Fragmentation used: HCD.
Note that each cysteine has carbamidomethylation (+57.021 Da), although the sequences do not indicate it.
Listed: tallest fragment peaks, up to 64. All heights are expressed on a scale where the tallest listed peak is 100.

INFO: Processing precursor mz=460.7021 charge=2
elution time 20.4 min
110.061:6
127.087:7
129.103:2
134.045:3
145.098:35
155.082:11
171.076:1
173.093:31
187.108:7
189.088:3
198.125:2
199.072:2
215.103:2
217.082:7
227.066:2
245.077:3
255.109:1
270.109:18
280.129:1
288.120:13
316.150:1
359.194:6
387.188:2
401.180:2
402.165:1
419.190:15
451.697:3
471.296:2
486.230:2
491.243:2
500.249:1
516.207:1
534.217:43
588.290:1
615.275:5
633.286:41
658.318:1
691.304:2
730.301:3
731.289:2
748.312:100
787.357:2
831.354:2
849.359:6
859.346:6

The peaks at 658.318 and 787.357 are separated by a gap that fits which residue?
Gap of 129.039 observed, consistent with residue mass 129.043 for glutamate (E).

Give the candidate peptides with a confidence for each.
ATDVDRED - 0.99

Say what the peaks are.
134.045 = y1 | 145.098 = a2 | 155.082 = b2-H2O | 173.093 = b2 | 187.108 = int. DV-CO | 189.088 = int. TD-CO | 199.072 = int. TD-H2O | 215.103 = int. DV | 217.082 = int. TD | 245.077 = y2-H2O | 270.109 = b3-H2O | 288.120 = b3 | 316.150 = int. TDV | 359.194 = a4 | 387.188 = b4 | 401.180 = y3-H2O | 402.165 = y3-NH3 | 419.190 = y3 | 451.697 = precursor-H2O++ | 486.230 = int. DVDR | 500.249 = int. VDRE | 516.207 = y4-H2O | 534.217 = y4 | 615.275 = y5-H2O | 633.286 = y5 | 658.318 = b6 | 730.301 = y6-H2O | 731.289 = y6-NH3 | 748.312 = y6 | 787.357 = b7 | 831.354 = y7-H2O | 849.359 = y7

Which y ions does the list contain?
y1, y3, y4, y5, y6 and y7.

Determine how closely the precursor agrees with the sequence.
The m/z calculates to 460.7014, so the error is +1.5 ppm.